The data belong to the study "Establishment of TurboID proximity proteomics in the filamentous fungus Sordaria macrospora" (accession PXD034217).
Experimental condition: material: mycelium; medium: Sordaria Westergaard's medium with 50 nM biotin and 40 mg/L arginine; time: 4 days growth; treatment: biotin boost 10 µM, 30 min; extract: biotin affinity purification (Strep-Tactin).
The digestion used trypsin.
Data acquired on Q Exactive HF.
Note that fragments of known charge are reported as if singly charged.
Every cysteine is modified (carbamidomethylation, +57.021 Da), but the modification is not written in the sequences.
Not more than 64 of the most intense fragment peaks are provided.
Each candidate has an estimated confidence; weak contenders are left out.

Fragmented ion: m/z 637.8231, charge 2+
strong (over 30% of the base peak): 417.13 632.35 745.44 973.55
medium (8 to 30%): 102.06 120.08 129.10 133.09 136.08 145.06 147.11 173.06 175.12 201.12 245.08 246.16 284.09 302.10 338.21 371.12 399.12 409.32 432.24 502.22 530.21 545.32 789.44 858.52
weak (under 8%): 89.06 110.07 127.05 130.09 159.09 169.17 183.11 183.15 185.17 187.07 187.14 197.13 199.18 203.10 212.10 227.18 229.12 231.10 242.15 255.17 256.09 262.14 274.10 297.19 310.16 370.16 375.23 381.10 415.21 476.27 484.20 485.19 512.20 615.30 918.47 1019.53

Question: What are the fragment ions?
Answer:
| m/z | ion |
|---|---|
| 745.44 | y(6) |
| 632.35 | y(5) |
| 417.13 | b(4) |
| 973.55 | y(8) |
| 302.10 | b(3) |
| 432.24 | y(3) |
| 858.52 | y(7) |
| 175.12 | y(1) |
| 399.12 | b(4)-H2O |
| 173.06 | b(2) |
| 545.32 | y(4) |
| 530.21 | b(5) |
| 102.06 | immonium E |
| 502.22 | a(5) |
| 284.09 | b(3)-H2O |
| 145.06 | a(2) |
| 201.12 | int(LS) |
| 246.16 | y(2) |
| 245.08 | int(ED) |
| 159.09 | immonium W |
| 415.21 | y(3)-NH3 |
| 187.07 | int(GE) |
| 512.20 | b(5)-H2O |
| 229.12 | int(DI) |
| 274.10 | a(3) |
| 227.18 | int(IL) |
| 183.11 | int(LS-H2O) |
| 199.18 | int(IL-CO) |

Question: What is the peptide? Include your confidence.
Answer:
1) N[Deamidated]GEDILSIWAR, probability 99%

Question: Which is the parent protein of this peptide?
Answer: Uncharacterized protein (SMACR_07065, A0A8S8ZYJ4), residues 273 to 283.

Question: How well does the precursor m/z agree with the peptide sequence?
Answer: The theoretical value, m/z 637.8224, yields a relative error of +1.1 ppm.

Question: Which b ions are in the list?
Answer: b2, b3, b4 and b5.

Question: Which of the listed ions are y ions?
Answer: y1, y2, y3, y4, y5, y6, y7 and y8.